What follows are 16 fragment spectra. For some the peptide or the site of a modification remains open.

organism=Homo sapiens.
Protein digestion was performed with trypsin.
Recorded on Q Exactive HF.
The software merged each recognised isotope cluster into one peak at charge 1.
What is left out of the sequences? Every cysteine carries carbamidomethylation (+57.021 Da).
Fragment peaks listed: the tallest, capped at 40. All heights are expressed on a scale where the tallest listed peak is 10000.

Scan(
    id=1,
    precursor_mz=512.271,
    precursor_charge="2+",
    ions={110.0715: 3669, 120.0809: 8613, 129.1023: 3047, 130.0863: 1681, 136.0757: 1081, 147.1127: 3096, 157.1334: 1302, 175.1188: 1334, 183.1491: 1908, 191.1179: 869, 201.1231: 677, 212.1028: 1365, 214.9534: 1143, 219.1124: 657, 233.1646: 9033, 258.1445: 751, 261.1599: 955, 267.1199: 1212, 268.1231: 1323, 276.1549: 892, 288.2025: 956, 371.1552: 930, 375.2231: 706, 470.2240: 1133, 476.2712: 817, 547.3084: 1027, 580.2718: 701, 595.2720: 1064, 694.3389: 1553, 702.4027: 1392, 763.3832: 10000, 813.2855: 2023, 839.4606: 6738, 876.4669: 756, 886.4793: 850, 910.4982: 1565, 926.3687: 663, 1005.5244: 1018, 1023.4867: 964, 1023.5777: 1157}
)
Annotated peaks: y1 +K (147.1127), y2 +E (276.1549), y3 +V (375.2231), y4 +T (476.2712), y5 +A (547.3084), y7 +SE (763.3832), y8 +I (876.4669), b2 +FI (261.1599), y1-H2O (129.1023), y1-NH3 (130.0863), y2-H2O (258.1445), a2 (233.1646), internal-IS (201.1231), immonium F (120.0809)
ID: FISEATVEK
Match confidence: 0.99

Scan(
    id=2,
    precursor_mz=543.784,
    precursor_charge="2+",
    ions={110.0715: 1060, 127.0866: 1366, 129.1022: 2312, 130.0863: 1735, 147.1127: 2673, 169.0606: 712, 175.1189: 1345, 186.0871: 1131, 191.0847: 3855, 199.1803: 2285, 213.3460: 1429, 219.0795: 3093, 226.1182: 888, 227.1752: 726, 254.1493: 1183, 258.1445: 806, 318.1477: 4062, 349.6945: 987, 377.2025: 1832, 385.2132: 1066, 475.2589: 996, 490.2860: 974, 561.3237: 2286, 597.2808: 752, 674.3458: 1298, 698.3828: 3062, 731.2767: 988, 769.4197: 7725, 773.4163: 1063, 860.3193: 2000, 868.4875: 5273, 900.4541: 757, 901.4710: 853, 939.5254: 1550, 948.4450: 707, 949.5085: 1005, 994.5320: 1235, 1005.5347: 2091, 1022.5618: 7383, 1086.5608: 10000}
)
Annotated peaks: y1 +K (147.1127), y3 +TE (377.2025), y4 +L (490.2860), y5 +A (561.3237), y6 +H (698.3828), y6++ (349.6945), y7 +A (769.4197), y7++ (385.2132), y8 +V (868.4875), y9 +A (939.5254), b2 +M(+15.99)A (219.0795), b3 +V (318.1477), b6 +AHA (597.2808), y1-H2O (129.1022), y1-NH3 (130.0863), y2-H2O (258.1445), b3-CH4SO (254.1493), a2 (191.0847), precursor (1086.5608), immonium H (110.0715)
ID: M(+15.99)AVAHALTEK
Match confidence: 0.99

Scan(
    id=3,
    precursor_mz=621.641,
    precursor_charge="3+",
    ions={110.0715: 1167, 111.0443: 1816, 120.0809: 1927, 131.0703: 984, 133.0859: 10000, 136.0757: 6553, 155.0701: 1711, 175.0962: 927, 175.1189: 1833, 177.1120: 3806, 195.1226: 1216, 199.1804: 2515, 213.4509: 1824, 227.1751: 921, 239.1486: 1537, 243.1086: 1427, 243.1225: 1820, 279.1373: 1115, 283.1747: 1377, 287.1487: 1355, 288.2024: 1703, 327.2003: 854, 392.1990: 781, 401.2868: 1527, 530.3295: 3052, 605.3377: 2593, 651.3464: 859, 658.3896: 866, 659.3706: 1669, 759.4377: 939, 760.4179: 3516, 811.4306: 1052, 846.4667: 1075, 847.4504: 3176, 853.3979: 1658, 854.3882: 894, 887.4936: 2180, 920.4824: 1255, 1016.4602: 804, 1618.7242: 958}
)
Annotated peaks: y1 +R (175.1189), y2 +L (288.2024), y3 +L (401.2868), y4 +E (530.3295), y5 +Q(+0.98) (659.3706), y6 +T (760.4179), y7 +S (847.4504), b2 +II (227.1751), b7 (853.3979), b8 +Y (1016.4602), y13-H2O (1618.7242), a2 (199.1804), immonium H (110.0715), immonium Y (136.0757)
ID: IIQHCSNYSTQ(+0.98)ELLR
Match confidence: 0.95

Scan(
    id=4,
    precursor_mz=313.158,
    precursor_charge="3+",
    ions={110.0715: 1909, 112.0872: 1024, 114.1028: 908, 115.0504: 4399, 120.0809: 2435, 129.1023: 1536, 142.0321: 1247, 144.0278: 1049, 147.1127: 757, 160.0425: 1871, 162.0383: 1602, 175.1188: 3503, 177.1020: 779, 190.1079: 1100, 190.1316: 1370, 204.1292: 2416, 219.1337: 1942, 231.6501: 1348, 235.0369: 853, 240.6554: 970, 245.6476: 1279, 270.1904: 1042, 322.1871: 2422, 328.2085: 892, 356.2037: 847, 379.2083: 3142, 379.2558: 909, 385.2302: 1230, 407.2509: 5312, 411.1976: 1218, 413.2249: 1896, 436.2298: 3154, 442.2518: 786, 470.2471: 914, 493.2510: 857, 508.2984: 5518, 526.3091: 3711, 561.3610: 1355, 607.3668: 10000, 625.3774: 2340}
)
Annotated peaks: y1 +R (175.1188), y2 +F (322.1871), y3 +G (379.2083), y3++ (190.1079), y4 +G (436.2298), y5 +G (493.2510), b2 +GG (115.0504), immonium R-NH3 (112.0872), immonium F (120.0809)
ID: GGRGGGGGGFR isolated at M+3
Match confidence: 0.90

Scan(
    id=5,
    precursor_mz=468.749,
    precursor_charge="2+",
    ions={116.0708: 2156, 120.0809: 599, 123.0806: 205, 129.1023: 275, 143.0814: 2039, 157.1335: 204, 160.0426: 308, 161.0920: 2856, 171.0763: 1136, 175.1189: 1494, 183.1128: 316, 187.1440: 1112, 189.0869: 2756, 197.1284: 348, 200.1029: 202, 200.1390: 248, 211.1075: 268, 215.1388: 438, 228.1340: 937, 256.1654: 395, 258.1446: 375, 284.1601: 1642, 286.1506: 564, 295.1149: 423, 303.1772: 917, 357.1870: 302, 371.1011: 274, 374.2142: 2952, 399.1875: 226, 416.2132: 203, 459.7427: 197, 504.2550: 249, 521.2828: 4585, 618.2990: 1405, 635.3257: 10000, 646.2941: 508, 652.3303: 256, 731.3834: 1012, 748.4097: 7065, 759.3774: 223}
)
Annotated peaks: y1 +R (175.1189), y2 +Q (303.1772), y3 +A (374.2142), y4 +F (521.2828), y5 +N (635.3257), y6 +L (748.4097), b2 +ST (189.0869), b4 +LN (416.2132), y2-NH3 (286.1506), y3-NH3 (357.1870), y4-NH3 (504.2550), y5-NH3 (618.2990), y6-NH3 (731.3834), b2-H2O (171.0763), b3-H2O (284.1601), b4-NH3 (399.1875), a2 (161.0920), precursor-H2O++ (459.7427), internal-TL-CO (187.1440), internal-TL-H2O (197.1284), internal-AQ (200.1029), internal-LN-CO (200.1390), internal-TL (215.1388), internal-LN (228.1340), immonium F (120.0809)
ID: STLNFAQR
Match confidence: 0.99

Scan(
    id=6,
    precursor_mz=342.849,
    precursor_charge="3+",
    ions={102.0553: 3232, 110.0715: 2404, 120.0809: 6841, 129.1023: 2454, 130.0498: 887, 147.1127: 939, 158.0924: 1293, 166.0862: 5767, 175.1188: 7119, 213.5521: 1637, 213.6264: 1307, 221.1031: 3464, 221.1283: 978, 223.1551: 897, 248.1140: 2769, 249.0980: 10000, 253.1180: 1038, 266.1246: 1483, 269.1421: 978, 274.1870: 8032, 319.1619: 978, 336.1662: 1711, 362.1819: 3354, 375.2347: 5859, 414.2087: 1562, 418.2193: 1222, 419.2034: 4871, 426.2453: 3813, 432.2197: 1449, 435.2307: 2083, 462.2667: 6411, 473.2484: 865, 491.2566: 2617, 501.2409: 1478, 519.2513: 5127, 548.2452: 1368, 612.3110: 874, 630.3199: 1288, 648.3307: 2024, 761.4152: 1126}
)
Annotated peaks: y1 +R (175.1188), y2 +V (274.1870), y3 +T (375.2347), y4 +S (462.2667), y6 +GE (648.3307), y7 +L (761.4152), b2 +QH (266.1246), y1-NH3 (158.0924), y6-H2O (630.3199), b2-H2O (248.1140), b2-NH3 (249.0980), b3-NH3 (362.1819), b4-H2O (418.2193), b4-NH3 (419.2034), b5-NH3 (548.2452), immonium E (102.0553), immonium H (110.0715)
ID: QHLGESTVR
Match confidence: 0.99

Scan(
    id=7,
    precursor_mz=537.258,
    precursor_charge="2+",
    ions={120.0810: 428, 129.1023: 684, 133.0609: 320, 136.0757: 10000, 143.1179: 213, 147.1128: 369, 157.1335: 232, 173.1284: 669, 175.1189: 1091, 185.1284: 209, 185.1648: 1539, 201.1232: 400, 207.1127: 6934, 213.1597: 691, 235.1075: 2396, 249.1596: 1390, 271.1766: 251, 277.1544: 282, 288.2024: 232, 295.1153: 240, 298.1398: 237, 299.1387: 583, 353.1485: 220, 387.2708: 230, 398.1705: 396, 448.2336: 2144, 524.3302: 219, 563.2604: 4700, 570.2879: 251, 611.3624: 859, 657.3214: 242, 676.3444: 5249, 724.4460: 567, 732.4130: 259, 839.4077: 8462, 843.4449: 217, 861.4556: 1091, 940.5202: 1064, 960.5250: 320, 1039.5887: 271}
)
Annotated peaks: y1 +R (175.1189), y2 +I (288.2024), y3 +C (448.2336), y4 +D (563.2604), y5 +I (676.3444), y6 +Y (839.4077), b2 +AY (235.1075), b3 +Y (398.1705), y2-NH3 (271.1766), a2 (207.1127), internal-YI-CO (249.1596), internal-YI (277.1544), immonium Y (136.0757)
ID: AYYIDCIR
Match confidence: 0.99

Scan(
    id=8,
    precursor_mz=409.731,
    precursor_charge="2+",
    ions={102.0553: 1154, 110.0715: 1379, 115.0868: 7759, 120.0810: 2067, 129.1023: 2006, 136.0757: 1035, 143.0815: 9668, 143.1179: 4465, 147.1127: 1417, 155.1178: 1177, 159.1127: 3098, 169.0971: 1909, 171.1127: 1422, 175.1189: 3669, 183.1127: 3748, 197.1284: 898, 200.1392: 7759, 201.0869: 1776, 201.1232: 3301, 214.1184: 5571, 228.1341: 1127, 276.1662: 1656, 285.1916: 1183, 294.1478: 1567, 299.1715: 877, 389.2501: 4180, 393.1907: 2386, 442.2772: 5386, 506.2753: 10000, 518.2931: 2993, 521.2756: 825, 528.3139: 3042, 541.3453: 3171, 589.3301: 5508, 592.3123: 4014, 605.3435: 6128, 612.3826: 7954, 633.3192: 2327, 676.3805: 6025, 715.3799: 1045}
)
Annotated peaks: y1 +R (175.1189), y3 +M(+15.99)A (393.1907), y4 +L (506.2753), y5 +V (605.3435), y6 +A (676.3805), b2 +AA (143.0815), b3 +A (214.1184), y4-CH4SO (442.2772), y5-CH4SO (541.3453), y6-CH4SO (612.3826), a2 (115.0868)
ID: AAAVLM(+15.99)AR
Match confidence: 0.99

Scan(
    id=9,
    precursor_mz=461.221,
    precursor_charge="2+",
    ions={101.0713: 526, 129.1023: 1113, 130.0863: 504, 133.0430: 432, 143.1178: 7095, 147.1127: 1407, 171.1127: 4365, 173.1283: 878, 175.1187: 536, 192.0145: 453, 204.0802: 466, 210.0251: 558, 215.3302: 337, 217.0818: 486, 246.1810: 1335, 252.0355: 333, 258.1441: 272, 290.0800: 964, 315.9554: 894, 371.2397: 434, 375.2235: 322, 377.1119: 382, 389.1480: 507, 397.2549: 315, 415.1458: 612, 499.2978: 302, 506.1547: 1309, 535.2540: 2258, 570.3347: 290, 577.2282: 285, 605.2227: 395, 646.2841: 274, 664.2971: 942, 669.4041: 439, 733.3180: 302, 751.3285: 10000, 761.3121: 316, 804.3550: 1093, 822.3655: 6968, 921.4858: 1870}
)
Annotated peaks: y1 +K (147.1127), y2 +V (246.1810), y3 +E (375.2235), y4 +C (535.2540), y5 +E (664.2971), y6 +S (751.3285), y7 +A (822.3655), b2 +VA (171.1127), b3 +S (258.1441), y1-H2O (129.1023), y1-NH3 (130.0863), y5-H2O (646.2841), y6-H2O (733.3180), y7-H2O (804.3550), a2 (143.1178), internal-SE (217.0818), internal-EC (290.0800), internal-SEC (377.1119), internal-CEV (389.1480), internal-SECE (506.1547), immonium C(cam) (133.0430)
ID: VASECEVK
Match confidence: 0.99

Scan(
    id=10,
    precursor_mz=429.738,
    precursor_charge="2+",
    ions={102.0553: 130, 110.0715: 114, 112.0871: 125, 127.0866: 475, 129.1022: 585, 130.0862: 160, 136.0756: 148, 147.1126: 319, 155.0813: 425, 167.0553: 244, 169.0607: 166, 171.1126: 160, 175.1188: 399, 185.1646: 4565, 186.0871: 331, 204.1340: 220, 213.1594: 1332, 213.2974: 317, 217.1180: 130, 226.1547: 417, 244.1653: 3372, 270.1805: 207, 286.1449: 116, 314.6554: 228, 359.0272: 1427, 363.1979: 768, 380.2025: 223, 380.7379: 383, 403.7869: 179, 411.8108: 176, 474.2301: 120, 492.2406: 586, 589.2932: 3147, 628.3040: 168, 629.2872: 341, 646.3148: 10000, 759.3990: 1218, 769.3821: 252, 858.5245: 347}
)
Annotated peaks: y1 +R (175.1188), y3 +TS (363.1979), y4 +E (492.2406), y5 +P (589.2932), y6 +G (646.3148), y7 +L (759.3990), y7++ (380.2025), b2 +VL (213.1594), b3 +G (270.1805), y4-H2O (474.2301), y5-H2O++ (286.1449), y6-H2O (628.3040), y6-NH3 (629.2872), y6-H2O++ (314.6554), a2 (185.1646), internal-GP-CO (127.0866), internal-GP (155.0813), internal-LG (171.1126), immonium E (102.0553), immonium R-NH3 (112.0871)
ID: VLGPETSR
Match confidence: 0.99

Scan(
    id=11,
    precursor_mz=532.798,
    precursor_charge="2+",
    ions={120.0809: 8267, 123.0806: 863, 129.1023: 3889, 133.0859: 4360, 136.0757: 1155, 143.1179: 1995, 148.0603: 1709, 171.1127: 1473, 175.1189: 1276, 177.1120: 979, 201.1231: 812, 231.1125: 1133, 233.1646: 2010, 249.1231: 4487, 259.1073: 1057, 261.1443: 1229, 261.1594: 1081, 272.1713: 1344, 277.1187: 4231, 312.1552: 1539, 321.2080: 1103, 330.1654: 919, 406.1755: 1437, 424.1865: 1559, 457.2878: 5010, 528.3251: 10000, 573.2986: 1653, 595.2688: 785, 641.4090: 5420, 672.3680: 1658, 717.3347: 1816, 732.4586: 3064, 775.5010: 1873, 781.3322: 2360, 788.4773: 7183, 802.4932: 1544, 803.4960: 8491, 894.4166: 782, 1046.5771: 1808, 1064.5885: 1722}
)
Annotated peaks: y4 (528.3251), y5 +L (641.4090), y5++ (321.2080), y6 +F (788.4773), b2 +EF (277.1187), b3 +F (424.1865), b2-H2O (259.1073), b3-H2O (406.1755), a2 (249.1231), precursor (1064.5885), internal-FL-CO (233.1646), internal-FL (261.1594), immonium F (120.0809)
ID: EFFLQRKP
Match confidence: 0.50

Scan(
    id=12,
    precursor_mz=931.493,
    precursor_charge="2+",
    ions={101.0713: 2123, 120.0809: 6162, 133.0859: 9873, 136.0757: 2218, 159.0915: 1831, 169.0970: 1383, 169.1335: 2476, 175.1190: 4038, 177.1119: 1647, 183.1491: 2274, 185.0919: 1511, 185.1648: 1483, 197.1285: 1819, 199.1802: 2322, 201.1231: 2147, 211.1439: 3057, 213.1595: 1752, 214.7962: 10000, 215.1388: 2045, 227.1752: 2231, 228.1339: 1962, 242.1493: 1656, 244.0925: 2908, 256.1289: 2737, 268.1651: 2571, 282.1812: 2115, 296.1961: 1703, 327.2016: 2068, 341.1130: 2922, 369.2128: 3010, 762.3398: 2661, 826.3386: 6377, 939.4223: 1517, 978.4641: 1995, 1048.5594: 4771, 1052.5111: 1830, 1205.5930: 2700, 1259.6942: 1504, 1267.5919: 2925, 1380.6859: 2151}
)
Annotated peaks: y1 +R (175.1190), y6 (826.3386), y7 +L (939.4223), y8 +L (1052.5111), y10 +SQ (1267.5919), y11 +L (1380.6859), b2 +SP (185.0919), b3 +A (256.1289), b4 +L (369.2128), y6-CH4SO (762.3398), a3 (228.1339), internal-PAL (282.1812), immonium Q (101.0713), immonium Y (136.0757)
ID: SPALLLSQLLPYM(+15.99)EN(+0.98)R
Match confidence: 0.95

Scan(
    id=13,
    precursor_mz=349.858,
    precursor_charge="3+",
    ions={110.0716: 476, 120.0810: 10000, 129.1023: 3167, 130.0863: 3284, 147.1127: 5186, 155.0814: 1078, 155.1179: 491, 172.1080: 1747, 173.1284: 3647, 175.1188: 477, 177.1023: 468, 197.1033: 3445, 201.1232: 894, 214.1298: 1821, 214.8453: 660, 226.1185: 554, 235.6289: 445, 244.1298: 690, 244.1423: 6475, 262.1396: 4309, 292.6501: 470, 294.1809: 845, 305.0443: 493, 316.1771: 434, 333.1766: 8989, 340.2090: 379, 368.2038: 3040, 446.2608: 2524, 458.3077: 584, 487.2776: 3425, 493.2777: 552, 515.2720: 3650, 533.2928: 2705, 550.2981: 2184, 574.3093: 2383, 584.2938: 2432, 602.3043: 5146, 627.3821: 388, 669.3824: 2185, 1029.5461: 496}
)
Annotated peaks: y1 +K (147.1127), y2 +D (262.1396), y3 +A (333.1766), y4 +I (446.2608), y5 +S (533.2928), b2 +GR (214.1298), b4 +PG (368.2038), b5 +F (515.2720), b6 +S (602.3043), y1-H2O (129.1023), y1-NH3 (130.0863), y2-H2O (244.1298), b2-NH3 (197.1033), b6-H2O (584.2938), b6-H2O++ (292.6501), a4 (340.2090), a5 (487.2776), a6 (574.3093), internal-PG (155.0814), internal-SI-CO (173.1284), internal-SI (201.1232), immonium F (120.0810)
ID: GRPGFSIADK
Match confidence: 0.99

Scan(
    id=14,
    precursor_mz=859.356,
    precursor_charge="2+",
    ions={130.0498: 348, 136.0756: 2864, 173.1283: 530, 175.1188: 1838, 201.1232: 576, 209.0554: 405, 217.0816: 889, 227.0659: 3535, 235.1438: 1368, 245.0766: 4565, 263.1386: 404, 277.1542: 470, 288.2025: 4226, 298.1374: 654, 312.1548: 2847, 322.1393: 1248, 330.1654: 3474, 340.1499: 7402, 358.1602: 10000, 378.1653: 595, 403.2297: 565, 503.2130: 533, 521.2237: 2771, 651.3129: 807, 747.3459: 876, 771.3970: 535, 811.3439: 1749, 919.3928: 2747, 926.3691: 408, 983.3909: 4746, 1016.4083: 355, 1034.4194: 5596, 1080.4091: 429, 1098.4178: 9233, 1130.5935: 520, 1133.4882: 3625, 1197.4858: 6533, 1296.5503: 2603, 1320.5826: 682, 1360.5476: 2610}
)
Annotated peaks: y1 +R (175.1188), y2 +I (288.2025), y3 +D (403.2297), y5 +TM(+15.99) (651.3129), y6 +C (811.3439), y7 +D (926.3691), y8 +G (983.3909), y9 +D (1098.4178), y10 +V (1197.4858), y11 +Y (1360.5476), b2 +(+42.01)-DS (245.0766), b3 +L (358.1602), b4 +Y (521.2237), y6-CH4SO (747.3459), y8-CH4SO (919.3928), y9-CH4SO (1034.4194), y9-H2O (1080.4091), y10-CH4SO (1133.4882), y11-CH4SO (1296.5503), b2-H2O (227.0659), b3-H2O (340.1499), b4-H2O (503.2130), a1 (130.0498), a2 (217.0816), a3 (330.1654), internal-SL-CO (173.1283), internal-SL (201.1232), internal-YV-CO (235.1438), internal-YV (263.1386), internal-LY (277.1542), internal-YVD (378.1653), immonium Y (136.0756)
ID: (+42.01)-DSLYVDGDCTM(+15.99)DIR
Match confidence: 0.85

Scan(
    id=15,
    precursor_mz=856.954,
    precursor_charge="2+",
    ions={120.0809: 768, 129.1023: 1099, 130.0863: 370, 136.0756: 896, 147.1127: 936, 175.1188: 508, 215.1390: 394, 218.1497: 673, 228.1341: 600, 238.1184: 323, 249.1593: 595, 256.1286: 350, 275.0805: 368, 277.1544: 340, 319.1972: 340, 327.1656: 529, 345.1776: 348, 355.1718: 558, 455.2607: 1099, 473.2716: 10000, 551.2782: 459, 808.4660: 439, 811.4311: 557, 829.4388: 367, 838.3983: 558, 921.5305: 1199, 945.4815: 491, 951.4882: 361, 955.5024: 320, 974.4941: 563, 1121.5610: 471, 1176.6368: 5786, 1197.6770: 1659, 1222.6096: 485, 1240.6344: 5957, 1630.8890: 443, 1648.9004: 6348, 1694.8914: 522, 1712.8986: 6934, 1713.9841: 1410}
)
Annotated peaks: y1 +K (147.1127), y2 +A (218.1497), y3 +T (319.1972), y5 +PG (473.2716), b3 +(+26.02)-RGD (355.1718), b7 (808.4660), b8 +M(+15.99) (955.5024), b11 +LGD (1240.6344), y1-H2O (129.1023), y1-NH3 (130.0863), y5-H2O (455.2607), b11-CH4SO (1176.6368), precursor (1712.8986), internal-PGT-H2O (238.1184), internal-PGT (256.1286), internal-PGTA (327.1656)
ID: (+26.02)-RGDINLLM(+15.99)LGDPGTAK
Match confidence: 0.35

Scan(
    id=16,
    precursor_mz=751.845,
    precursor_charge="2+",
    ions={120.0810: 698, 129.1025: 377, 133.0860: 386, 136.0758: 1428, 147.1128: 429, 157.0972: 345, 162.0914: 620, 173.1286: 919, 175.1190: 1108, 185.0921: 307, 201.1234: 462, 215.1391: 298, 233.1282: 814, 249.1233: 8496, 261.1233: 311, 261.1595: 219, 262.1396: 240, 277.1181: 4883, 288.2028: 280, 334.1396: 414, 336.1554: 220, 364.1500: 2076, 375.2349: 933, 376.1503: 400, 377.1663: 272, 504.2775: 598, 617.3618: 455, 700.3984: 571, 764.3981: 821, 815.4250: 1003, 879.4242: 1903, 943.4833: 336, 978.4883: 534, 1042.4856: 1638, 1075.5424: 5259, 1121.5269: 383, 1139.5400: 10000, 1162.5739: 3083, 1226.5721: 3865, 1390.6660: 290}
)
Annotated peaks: y1 +R (175.1190), y2 +I (288.2028), y3 +S (375.2349), y4 +E (504.2775), y5 +L (617.3618), y6 +M(+15.99) (764.3981), y7 +D (879.4242), y8 +Y (1042.4856), y9 +P (1139.5400), y10 +S (1226.5721), b2 +(+26.02)-SY (277.1181), b3 +S (364.1500), y6-CH4SO (700.3984), y7-CH4SO (815.4250), y8-CH4SO (978.4883), y9-CH4SO (1075.5424), y9-H2O (1121.5269), y10-CH4SO (1162.5739), a2 (249.1233), a3 (336.1554), internal-SP-CO (157.0972), internal-SI-CO (173.1286), internal-SP (185.0921), internal-SI (201.1234), internal-PY-CO (233.1282), internal-PY (261.1233), internal-PYD (376.1503), immonium Y (136.0758)
ID: (+26.02)-SYSPYDM(+15.99)LESIR
Match confidence: 0.70